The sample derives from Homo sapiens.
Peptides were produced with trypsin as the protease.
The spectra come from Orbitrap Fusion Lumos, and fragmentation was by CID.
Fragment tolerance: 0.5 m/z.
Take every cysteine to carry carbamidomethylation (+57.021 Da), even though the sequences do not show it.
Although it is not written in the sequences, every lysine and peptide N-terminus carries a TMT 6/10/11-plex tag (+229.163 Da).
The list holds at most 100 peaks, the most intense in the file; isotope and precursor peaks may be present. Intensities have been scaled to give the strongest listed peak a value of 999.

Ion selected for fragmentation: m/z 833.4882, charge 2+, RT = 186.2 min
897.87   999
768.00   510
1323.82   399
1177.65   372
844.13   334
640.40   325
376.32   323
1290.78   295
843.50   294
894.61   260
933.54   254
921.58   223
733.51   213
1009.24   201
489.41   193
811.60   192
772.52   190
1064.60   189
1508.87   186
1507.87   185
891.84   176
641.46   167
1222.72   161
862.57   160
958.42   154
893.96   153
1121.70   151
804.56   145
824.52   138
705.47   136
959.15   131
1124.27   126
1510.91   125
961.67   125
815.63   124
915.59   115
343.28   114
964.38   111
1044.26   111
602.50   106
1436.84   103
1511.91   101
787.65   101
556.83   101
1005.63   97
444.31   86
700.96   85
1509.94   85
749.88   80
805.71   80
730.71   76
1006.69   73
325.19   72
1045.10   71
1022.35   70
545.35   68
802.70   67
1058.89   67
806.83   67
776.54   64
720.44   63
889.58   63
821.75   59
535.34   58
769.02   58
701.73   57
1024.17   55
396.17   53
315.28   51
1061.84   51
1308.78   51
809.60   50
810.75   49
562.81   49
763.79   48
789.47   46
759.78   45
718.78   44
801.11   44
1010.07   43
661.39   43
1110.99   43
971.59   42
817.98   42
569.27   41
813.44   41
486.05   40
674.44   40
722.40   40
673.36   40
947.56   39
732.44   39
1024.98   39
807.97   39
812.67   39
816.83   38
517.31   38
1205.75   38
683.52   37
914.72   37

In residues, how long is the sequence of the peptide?
10 residues.

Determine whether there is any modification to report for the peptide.
No, none.

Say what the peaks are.
376.32 y_1 +K, 489.41 y_2 +I, 602.50 y_3 +L, 733.51 y_4 +M, 862.57 y_5 +E, 961.67 y_6 +V, 1121.70 y_7 +C, 1222.72 y_8 +T, 1323.82 y_9 +T, 343.28 b_1 +I, 444.31 b_2 +T, 545.35 b_3 +T, 705.47 b_4 +C, 804.56 b_5 +V, 933.54 b_6 +E, 1064.60 b_7 +M, 1177.65 b_8 +L, 1290.78 b_9 +I, 1205.75 y_8-NH3, 915.59 b_6-H2O, 315.28 a_1, 517.31 a_3, 776.54 a_5, 824.52 p-H2O^2+, 805.71 b_5 isotope

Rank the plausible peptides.
1. ITTCVEMLIK 99%